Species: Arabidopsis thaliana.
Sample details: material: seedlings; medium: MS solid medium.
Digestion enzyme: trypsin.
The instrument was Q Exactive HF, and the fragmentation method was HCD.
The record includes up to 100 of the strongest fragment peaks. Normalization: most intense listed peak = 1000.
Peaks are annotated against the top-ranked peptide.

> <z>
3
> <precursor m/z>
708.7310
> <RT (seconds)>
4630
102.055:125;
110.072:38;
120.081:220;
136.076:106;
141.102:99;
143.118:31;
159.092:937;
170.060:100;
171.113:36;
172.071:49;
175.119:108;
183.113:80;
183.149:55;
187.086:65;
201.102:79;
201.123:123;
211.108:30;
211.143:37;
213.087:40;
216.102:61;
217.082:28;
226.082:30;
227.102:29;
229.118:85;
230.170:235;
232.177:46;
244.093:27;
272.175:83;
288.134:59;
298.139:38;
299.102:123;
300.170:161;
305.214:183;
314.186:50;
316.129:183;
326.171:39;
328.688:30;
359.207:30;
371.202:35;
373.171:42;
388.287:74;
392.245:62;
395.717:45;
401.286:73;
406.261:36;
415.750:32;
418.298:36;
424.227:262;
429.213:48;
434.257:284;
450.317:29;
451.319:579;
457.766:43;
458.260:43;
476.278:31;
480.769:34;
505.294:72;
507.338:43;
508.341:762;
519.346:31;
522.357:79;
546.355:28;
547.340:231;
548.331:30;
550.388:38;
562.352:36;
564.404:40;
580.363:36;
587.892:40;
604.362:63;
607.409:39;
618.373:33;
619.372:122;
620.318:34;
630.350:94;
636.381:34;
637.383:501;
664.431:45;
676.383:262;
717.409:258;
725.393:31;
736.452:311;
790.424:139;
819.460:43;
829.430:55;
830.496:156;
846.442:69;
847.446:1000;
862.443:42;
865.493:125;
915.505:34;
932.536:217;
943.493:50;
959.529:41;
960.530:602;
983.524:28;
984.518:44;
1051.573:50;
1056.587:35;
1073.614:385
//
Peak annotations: 451.319: y1 | 508.341: y2 | 637.383: y3 | 736.452: y4 | 865.493: y5 | 1051.573: y6 | 434.257: b1 | 547.340: b2 | 676.383: b3 | 790.424: b4 | 847.446: b5 | 960.530: b6 | 1073.614: b7 | 619.372: y3-H2O | 829.430: b5-H2O | 1056.587: b7-NH3 | 406.261: a1 | 519.346: a2 | 932.536: a6 | 143.118: internal GI-CO | 171.113: internal GI | 172.071: internal NG | 201.123: internal EV-CO | 211.108: internal EV-H2O | 226.082: internal EN-H2O | 229.118: internal EV | 244.093: internal EN | 272.175: internal LW-CO | 288.134: internal WE-CO | 300.170: internal LW | 316.129: internal WE | 429.213: internal LWE | 102.055: immonium E | 159.092: immonium W | 305.214: cleaved tag
Top hit: (tmtpro)-EIENGILWEVEGK(tmtpro) (near certain, 99%)
Molecular formula: C84[13C]14H156N18[15N]4O29; Calculated monoisotopic mass: 2123.1760 Da; Share of listed intensity explained: 66%; Neutral mass: 2123.171 Da